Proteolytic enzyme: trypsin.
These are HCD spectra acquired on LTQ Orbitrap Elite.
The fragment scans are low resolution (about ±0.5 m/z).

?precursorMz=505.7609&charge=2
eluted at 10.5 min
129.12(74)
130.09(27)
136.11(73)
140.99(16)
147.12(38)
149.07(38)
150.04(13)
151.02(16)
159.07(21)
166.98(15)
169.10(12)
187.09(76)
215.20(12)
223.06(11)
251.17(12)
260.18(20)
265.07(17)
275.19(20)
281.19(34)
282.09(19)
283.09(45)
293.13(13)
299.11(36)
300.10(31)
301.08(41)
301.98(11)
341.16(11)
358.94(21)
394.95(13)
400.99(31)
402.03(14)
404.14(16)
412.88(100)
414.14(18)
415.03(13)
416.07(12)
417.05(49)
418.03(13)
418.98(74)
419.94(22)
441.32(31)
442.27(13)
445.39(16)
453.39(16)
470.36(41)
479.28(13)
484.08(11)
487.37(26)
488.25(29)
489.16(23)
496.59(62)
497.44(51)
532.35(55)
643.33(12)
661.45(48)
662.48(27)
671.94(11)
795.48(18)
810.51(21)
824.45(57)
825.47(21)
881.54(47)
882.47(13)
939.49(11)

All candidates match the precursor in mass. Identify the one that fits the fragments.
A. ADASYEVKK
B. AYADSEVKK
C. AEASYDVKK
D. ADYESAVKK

(D)

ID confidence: 0.99
Marked peaks: y1 = 147.12; y2 = 275.19; y4 = 445.39; y5 = 532.35; y6 = 661.45; y7 = 824.45; y7²⁺ = 412.88; y8 = 939.49; y8²⁺ = 470.36; b2 = 187.09; b4 = 479.28; y1-H2O = 129.12; b2-H2O = 169.10; a2 = 159.07; p-H2O²⁺ = 496.59; Y immonium = 136.11; y6+i = 662.48; y7+i = 825.47